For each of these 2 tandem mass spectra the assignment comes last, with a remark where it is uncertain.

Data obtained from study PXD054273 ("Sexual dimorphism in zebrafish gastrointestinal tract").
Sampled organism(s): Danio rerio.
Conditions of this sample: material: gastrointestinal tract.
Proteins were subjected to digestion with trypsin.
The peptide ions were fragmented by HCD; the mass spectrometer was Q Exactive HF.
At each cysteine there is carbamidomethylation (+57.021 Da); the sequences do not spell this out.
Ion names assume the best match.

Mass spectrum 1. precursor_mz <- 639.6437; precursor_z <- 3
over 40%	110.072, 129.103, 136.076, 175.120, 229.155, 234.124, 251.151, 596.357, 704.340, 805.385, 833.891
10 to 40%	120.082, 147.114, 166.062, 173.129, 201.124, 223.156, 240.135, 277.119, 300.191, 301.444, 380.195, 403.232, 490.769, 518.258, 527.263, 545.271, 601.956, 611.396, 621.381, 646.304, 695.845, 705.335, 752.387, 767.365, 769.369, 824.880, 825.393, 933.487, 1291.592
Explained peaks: y1 175.12, y3 403.23, y4 518.26, y5 704.34, y6 805.39, y7 933.49, y10 1291.59, y10(2+) 646.30, y11(2+) 695.85, y12(2+) 769.37, y13(2+) 833.89, b2 251.15, b3 380.20, b4 527.26, y13-H2O(2+) 824.88, a2 223.16, internal-EF 277.12, internal-EKTW 545.27, H immonium 110.07, F immonium 120.08
Likeliest peptide: LHEFVNDEKTWDIDR, confident, 99%
Calculated mass: 1915.9064 Da
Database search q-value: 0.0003
Species: Danio rerio
Precursor neutral mass: 1915.909 Da

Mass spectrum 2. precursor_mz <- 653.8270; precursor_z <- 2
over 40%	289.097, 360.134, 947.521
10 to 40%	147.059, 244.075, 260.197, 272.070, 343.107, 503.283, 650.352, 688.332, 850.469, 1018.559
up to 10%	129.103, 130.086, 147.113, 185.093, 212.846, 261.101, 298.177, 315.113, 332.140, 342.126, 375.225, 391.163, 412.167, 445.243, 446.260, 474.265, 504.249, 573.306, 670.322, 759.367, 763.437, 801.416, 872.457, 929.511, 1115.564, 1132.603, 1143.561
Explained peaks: nothing assigned
Likeliest peptide: unidentified
Precursor neutral mass: 1305.639 Da